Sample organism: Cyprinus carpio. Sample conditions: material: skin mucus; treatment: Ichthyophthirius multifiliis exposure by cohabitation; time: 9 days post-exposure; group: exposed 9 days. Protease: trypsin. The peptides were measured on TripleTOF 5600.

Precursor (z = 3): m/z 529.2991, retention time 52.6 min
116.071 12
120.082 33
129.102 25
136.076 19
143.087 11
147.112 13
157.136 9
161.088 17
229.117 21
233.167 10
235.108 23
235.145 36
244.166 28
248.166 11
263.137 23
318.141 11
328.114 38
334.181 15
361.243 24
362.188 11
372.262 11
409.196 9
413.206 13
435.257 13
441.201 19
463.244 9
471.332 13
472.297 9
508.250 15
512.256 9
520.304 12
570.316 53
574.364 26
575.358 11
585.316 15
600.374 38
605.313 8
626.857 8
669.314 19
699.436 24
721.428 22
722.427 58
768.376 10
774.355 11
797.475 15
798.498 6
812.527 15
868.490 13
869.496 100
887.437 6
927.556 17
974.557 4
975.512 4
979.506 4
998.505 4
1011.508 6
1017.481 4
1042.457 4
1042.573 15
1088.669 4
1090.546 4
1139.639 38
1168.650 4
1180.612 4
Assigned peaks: 147.112: y1, 244.166: y2, 372.262: y3, 471.332: y4, 600.374: y5, 699.436: y6, 812.527: y7, 927.556: y8, 1042.573: y9, 1139.639: y10, 570.316: y10++, 626.857: y11++, 263.137: b2, 334.181: b3, 774.355: b7, 887.437: b8, 129.102: y1-H2O, 235.145: a2, 328.114: int PDD, 136.076: Imm-Y
Rank 1: VYALPDDLVEVKPK - 99%
Modifications: none | Precursor error: -0.5 ppm | Cleavages seen: 12 of 13 | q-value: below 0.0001